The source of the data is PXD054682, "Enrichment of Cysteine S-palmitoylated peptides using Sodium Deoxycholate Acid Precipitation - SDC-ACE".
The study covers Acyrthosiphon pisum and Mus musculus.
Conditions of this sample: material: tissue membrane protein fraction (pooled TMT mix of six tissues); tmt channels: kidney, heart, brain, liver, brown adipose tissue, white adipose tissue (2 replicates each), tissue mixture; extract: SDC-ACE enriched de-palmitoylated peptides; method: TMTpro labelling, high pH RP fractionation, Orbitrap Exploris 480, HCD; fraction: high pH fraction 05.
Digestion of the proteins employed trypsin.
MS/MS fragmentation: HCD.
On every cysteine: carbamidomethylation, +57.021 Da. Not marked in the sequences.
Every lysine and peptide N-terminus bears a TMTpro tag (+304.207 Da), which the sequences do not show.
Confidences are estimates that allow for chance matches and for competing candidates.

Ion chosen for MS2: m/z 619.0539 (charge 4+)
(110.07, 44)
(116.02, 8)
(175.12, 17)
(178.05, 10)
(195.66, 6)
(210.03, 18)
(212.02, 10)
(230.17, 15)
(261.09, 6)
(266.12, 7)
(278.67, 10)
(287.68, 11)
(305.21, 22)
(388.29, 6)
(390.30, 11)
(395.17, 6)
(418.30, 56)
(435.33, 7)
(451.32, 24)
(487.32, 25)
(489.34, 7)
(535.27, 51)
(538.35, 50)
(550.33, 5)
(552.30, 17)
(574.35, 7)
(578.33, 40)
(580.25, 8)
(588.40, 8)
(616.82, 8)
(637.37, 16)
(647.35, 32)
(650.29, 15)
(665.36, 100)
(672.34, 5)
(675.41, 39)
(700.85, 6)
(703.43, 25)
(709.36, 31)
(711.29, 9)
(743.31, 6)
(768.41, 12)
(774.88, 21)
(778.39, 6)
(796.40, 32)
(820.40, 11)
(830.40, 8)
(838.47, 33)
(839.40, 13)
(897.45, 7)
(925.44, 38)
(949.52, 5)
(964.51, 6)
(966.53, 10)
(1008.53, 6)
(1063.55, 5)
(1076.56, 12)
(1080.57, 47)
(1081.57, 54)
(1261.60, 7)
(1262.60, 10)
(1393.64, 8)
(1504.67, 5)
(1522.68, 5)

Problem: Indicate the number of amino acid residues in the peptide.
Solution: Residues: 15.

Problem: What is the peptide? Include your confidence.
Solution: LCSMEMGQEHQYHSK 0.99

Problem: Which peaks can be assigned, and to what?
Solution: 665.36 b3 | 418.30 b1 | 538.35 y2 | 110.07 immonium H | 578.33 b2 | 675.41 y3 | 925.44 b5 | 838.47 y4 | 796.40 b4 | 647.35 b3-H2O | 709.36 y9^2 | 451.32 y1 | 305.21 intact tag | 774.88 y10^2 | 552.30 y6^2 | 637.37 a3 | 839.40 y11^2 | 768.41 a4 | 390.30 a1 | 966.53 y5 | 830.40 y11-H2O^2 | 616.82 y7^2 | 266.12 internal HQ | 897.45 a5 | 395.17 internal QEH | 261.09 internal ME | 700.85 y9-NH3^2 | 778.39 b4-H2O | 550.33 a2 | 672.34 y8-NH3^2

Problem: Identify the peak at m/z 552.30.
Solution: The annotation at m/z 552.30 is y6^2, which stands for the last 6 residues (HQYHSK), charge 2+.